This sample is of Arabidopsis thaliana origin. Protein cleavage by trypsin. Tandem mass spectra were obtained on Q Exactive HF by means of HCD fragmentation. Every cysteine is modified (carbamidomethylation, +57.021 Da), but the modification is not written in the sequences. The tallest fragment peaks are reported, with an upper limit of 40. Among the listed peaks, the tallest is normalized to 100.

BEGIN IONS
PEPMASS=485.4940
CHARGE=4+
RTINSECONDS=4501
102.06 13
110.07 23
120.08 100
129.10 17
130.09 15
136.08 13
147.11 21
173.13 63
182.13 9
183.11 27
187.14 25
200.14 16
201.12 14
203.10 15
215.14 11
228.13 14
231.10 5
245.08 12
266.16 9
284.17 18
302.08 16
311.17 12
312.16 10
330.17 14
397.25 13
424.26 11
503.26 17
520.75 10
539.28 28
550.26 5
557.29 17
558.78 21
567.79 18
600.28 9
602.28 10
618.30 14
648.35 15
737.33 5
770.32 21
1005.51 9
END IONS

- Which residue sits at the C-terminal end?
  Residue: lysine (K).

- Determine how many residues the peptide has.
  Residues: 16.

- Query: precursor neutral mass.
  Result 1937.947 Da; calc: (m/z − 1.00728) × 4.

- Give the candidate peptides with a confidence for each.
  QVTLDFTEDEINHLHK (very strong)

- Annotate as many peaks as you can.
  102.06 (immonium E), 110.07 (immonium H), 120.08 (immonium F), 129.10 (y1-H2O), 130.09 (y1-NH3), 147.11 (y1), 173.13 (internal VT-CO), 183.11 (internal VT-H2O), 187.14 (internal TL-CO), 200.14 (a2), 201.12 (internal VT), 203.10 (internal TE-CO), 215.14 (internal TL), 228.13 (b2), 231.10 (internal TE), 245.08 (internal ED), 266.16 (y2-H2O), 284.17 (y2), 311.17 (b3-H2O), 312.16 (b3-NH3), 330.17 (internal TLD), 397.25 (y3), 424.26 (b4-H2O), 503.26 (y8^2), 539.28 (b5-H2O), 557.29 (b5), 558.78 (y9-H2O^2), 567.79 (y9^2), 618.30 (y10^2), 648.35 (y5), 1005.51 (y8)